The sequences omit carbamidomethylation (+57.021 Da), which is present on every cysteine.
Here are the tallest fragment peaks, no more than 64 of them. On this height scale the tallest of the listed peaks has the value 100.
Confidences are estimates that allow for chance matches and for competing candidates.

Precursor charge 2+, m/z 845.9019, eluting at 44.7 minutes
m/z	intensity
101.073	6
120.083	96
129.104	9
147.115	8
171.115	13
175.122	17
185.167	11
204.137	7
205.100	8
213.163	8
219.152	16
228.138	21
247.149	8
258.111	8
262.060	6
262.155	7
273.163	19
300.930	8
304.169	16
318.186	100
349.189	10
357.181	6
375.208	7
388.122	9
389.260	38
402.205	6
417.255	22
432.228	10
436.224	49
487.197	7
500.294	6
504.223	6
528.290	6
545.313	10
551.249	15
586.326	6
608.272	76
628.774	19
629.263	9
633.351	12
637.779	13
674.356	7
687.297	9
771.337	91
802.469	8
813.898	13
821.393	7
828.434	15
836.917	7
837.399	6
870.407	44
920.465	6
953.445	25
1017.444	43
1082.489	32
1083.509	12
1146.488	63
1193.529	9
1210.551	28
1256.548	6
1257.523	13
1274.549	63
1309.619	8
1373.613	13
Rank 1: IGFVQEM[+15.9949]VYGDSSSR (99%)
Precursor error: +13.2 ppm; Intensity explained: 86%; Bonds covered: 13 of 14; Precursor neutral mass: 1689.789 Da; Order not shown by the fragments: I1-G2
Fragment matches: 101.073 immonium Q | 120.083 immonium F | 171.115 b2 | 175.122 y1 | 205.100 int. GF | 219.152 int. FV-28 | 228.138 int. VQ | 247.149 int. FV | 258.111 int. QE | 262.155 y2 | 304.169 int. GFV | 318.186 b3 | 349.189 y3 | 357.181 int. VQE | 375.208 int. FVQ | 389.260 a4 | 417.255 b4 | 432.228 int. GFVQ | 436.224 y4 | 504.223 int. VQEM[+15.9949] | 528.290 b5-17 | 545.313 b5 | 551.249 y5 | 608.272 y6 | 628.774 y11-18^2+ | 629.263 y11-17^2+ | 637.779 y11^2+ | 674.356 b6 | 771.337 y7 | 813.898 parent-64^2+ | 821.393 b7 | 837.399 parent-17^2+ | 870.407 y8 | 920.465 b8 | 953.445 y9-64 | 1017.444 y9 | 1082.489 y10-64 | 1146.488 y10 | 1210.551 y11-64 | 1256.548 y11-18 | 1257.523 y11-17 | 1274.549 y11 | 1309.619 y12-64 | 1373.613 y12

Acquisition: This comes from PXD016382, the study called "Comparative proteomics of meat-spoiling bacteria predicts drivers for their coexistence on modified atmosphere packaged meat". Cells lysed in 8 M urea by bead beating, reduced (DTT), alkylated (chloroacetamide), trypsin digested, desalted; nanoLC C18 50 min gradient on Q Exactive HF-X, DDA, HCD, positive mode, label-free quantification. Sample conditions: material: bacterial cells; medium: meat simulation medium; time: exponential growth phase. Proteins were digested with trypsin. The measurements used Q Exactive HF-X as the mass spectrometer and HCD for fragmentation.